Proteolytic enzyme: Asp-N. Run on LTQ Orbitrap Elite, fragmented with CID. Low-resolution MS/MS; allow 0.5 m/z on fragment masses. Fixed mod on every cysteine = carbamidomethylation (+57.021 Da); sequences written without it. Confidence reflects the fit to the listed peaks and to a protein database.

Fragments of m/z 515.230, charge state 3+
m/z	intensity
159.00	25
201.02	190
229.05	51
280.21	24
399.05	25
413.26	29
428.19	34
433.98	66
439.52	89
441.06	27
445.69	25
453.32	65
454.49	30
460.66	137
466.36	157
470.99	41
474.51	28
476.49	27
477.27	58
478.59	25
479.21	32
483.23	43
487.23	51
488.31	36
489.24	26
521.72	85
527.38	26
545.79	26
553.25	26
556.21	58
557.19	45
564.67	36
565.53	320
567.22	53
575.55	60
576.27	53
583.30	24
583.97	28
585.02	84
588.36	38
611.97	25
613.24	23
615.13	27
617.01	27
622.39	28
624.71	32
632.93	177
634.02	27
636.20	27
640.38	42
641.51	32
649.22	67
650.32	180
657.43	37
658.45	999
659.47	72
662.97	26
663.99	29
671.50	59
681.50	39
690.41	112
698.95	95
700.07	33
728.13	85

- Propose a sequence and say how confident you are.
  DLWSHCKEAHNF (very high)

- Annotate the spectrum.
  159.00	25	imm W
201.02	190	a2
229.05	51	b2
280.21	24	y2
399.05	25	unknown
413.26	29	unknown
428.19	34	unknown
433.98	66	unknown
439.52	89	y10 3+
441.06	27	unknown
445.69	25	unknown
453.32	65	unknown
454.49	30	unknown
460.66	137	unknown
466.36	157	unknown
470.99	41	unknown
474.51	28	unknown
476.49	27	unknown
477.27	58	unknown
478.59	25	unknown
479.21	32	unknown
483.23	43	unknown
487.23	51	unknown
488.31	36	unknown
489.24	26	unknown
521.72	85	y8 2+
527.38	26	unknown
545.79	26	unknown
553.25	26	unknown
556.21	58	unknown
557.19	45	unknown
564.67	36	unknown
565.53	320	y9 2+
567.22	53	unknown
575.55	60	unknown
576.27	53	unknown
583.30	24	unknown
583.97	28	unknown
585.02	84	unknown
588.36	38	unknown
611.97	25	unknown
613.24	23	unknown
615.13	27	unknown
617.01	27	unknown
622.39	28	unknown
624.71	32	unknown
632.93	177	b10 2+
634.02	27	unknown
636.20	27	unknown
640.38	42	unknown
641.51	32	unknown
649.22	67	unknown
650.32	180	unknown
657.43	37	unknown
658.45	999	y10 2+
659.47	72	unknown
662.97	26	unknown
663.99	29	unknown
671.50	59	unknown
681.50	39	unknown
690.41	112	unknown
698.95	95	unknown
700.07	33	unknown
728.13	85	unknown

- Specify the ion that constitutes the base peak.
  It is y10 2+ at m/z 658.45: the last 10 residues (WSHCKEAHNF), charge 2+.

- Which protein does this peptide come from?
  Ribosomal protein arginine N-methyltransferase rmt3 (rmt3, O13648), residues 72 to 83.

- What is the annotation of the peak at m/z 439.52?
  The peak at m/z 439.52 is assigned to y10 3+, which represents the last 10 residues (WSHCKEAHNF), charge 3+.